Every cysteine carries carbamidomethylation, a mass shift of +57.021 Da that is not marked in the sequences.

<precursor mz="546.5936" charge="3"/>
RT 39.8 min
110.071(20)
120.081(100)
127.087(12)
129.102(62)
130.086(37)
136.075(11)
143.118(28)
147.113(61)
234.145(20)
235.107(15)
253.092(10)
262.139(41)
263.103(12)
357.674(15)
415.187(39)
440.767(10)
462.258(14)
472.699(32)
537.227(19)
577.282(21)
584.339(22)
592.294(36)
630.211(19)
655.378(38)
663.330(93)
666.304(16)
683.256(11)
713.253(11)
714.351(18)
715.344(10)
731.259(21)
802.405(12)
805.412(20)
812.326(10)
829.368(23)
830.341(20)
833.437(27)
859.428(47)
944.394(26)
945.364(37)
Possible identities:
- SMR(me)GGYIGSTYFER [very low, 35%]
- CREENSMRLDLSK [very low, 30%]
Different peptides fit this precursor.
Labelled peaks for the leading candidate:
immonium F	120.081
immonium Y	136.075
b6	666.304
y5	715.344

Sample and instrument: Species in the dataset: Homo sapiens and Mus musculus. Sample details: strain: C57BL/6; material: cerebellum; genotype: wild type; extract: whole tissue lysate (8 M urea); method: Orbitrap Exploris 480. Protein digestion was performed with trypsin. The technique used to fragment the peptides was HCD.